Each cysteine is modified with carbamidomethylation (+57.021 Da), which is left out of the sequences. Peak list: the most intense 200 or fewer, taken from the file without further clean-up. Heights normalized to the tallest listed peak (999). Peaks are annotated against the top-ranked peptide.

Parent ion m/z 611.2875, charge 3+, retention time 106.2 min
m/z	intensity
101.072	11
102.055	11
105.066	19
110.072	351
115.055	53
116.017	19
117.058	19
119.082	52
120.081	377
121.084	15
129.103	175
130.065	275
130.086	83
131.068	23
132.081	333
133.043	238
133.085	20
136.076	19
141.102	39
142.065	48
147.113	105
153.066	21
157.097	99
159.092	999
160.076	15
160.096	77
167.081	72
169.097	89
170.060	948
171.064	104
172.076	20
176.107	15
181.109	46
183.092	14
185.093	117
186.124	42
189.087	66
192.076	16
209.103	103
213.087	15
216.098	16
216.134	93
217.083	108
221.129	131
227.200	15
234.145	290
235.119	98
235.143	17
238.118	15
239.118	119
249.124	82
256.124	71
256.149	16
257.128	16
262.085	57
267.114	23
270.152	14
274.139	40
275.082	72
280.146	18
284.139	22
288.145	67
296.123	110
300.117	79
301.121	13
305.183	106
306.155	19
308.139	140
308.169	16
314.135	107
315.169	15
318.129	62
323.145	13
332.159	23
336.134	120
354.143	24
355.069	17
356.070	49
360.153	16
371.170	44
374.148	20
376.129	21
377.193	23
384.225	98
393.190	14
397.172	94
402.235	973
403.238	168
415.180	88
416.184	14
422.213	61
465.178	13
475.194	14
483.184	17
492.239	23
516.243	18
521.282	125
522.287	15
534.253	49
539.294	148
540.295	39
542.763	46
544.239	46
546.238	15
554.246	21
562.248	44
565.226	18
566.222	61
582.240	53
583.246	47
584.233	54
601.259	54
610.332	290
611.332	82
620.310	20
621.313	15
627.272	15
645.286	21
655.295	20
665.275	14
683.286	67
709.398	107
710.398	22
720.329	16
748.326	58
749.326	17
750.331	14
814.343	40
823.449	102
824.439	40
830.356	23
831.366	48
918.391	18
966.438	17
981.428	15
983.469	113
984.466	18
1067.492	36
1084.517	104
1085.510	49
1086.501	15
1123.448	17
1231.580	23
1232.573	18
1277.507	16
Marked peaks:
102.06,imm. E
110.07,imm. H
120.08,imm. F
121.08,imm. F iso1
129.10,y1-H2O
130.09,y1-NH3
133.04,imm. C(cam)
141.10,int(PA-CO)
147.11,y1
157.10,int(PS-CO)
159.09,imm. W
160.10,imm. W iso1
167.08,int(PS-H2O)
169.10,int(PA)
181.11,int(AH-CO)
185.09,int(PS)
189.09,int(SE-CO)
209.10,int(AH)
216.13,y2-H2O
217.08,int(SE)
221.13,int(TF-CO)
234.15,y2
235.12,int(HP)
249.12,int(TF)
256.15,a2
262.09,int(TC)
270.15,y5^2+
275.08,int(CN)
284.14,b2
296.12,int(PSE-H2O)
300.12,int(SET-H2O)
301.12,int(SET-H2O) iso1
305.18,y3
306.16,int(AHP)
308.17,int(VAH)
314.14,int(PSE)
318.13,int(SET)
371.17,b3
374.15,int(CNV)
376.13,int(TCN)
377.19,int(AHPA)
384.23,y4-H2O
393.19,int(HPAS)
402.24,y4
403.24,y4 iso1
415.18,int(PSET)
416.18,int(PSET) iso1
422.21,int(NVAH)
475.19,int(TCNV)
492.24,y9^2+
521.28,y5-H2O
522.29,y5-H2O iso1
534.25,y10-NH3^2+
539.29,y5
540.30,y5 iso1
542.76,y10^2+
562.25,int(PSETF)
601.26,b5
709.40,y7
710.40,y7 iso1
720.33,a6
748.33,b6
749.33,b6 iso1
750.33,b6 iso2
823.45,y8
831.37,b7-H2O
966.44,y9-NH3
983.47,y9
984.47,y9 iso1
1067.49,y10-NH3
1084.52,y10
1123.45,b9
1231.58,y11
1232.57,y11 iso1
Peptide candidates:
1. WPSETFTCNVAHPASK (secure, 99%)
Modified residues: only the fixed ones; Explained intensity: 64%

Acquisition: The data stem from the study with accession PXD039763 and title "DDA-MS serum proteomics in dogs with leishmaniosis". Taxon: Canis lupus familiaris. Recorded for this sample: material: serum; extract: SCX elution 100 mM NH4HCO3. Digested with trypsin. Data were collected on Q Exactive.